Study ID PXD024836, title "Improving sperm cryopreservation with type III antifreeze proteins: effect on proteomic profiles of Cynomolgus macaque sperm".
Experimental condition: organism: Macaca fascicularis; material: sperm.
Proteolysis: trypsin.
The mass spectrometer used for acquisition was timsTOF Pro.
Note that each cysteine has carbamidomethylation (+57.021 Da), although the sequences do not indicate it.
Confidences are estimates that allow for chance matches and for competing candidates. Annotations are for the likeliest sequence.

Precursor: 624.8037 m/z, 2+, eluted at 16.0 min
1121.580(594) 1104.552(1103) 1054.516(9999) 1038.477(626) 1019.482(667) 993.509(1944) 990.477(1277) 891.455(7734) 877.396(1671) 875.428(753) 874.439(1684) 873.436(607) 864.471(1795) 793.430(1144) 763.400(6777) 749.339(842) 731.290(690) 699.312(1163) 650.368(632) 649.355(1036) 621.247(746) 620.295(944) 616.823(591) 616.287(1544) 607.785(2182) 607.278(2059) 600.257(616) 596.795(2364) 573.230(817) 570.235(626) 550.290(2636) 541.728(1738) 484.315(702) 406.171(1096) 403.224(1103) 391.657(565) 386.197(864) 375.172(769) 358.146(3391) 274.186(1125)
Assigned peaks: y2 = 274.186, y3 = 403.224, y4 = 550.290, y5 = 649.355, y6 = 763.400, y7 = 891.455, y8 = 1054.516, b3 = 358.146, b6 = 699.312, y3-NH3 = 386.197, prec-NH3^2+ = 616.287
Plausible peptides:
- GHYQNVFEVR (confident)
Formula: C56H81N17O16
Precursor mass error: -9.5 ppm
Intensity explained: 54%
Bond coverage: 7 of 9
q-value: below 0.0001
Residues the ladder does not order: G1-H2, V9-R10
Looks chimeric with: KQEAYEQLLK, 2+, precursor 625.33. Ions: b5 = 620.295, b6 = 749.339, y6 = 793.430, y7 = 864.471, b7 = 877.396, b8 = 990.477, y8 = 993.509